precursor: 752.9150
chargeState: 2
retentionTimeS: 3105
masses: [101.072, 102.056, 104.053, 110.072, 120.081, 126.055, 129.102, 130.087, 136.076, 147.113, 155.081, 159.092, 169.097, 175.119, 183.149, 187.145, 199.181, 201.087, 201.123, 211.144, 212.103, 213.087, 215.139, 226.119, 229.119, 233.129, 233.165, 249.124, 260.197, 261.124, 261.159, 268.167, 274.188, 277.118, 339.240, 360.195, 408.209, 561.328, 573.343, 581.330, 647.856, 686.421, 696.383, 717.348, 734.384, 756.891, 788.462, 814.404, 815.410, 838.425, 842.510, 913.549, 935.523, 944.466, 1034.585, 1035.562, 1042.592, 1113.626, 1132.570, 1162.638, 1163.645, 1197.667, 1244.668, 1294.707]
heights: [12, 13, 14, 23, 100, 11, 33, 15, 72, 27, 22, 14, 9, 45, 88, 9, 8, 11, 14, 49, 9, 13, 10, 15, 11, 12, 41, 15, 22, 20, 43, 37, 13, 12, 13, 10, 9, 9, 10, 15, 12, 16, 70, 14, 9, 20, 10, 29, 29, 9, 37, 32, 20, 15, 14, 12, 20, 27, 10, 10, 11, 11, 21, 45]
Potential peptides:
1. FLMAEAGVLVAEVR | secure, 99%
Modifications: none
Elemental formula: C68H113N17O19S
Calculated mass: 1503.8119 Da
Explained intensity: 29%
Precursor neutral mass: 1503.815 Da
Residues whose order the peaks leave open: F1-L2, G7-V8, L9-E12
Ions assigned:
y1 175.119
y2 274.188
y6 686.421
y8 842.510
y9 913.549
y10 1042.592
y11 1113.626
y12 1244.668
b2 261.159
a2 233.165
imm. E 102.056
imm. M 104.053
imm. F 120.081
Probable co-eluting peptide: LPPYVFNITAELK (2+), giving y1 147.113, b2 211.144, y2 260.197, y5 561.328, y8 935.523, y9 1034.585, y11 1294.707

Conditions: Protein cleavage by trypsin. Instrument | Q Exactive.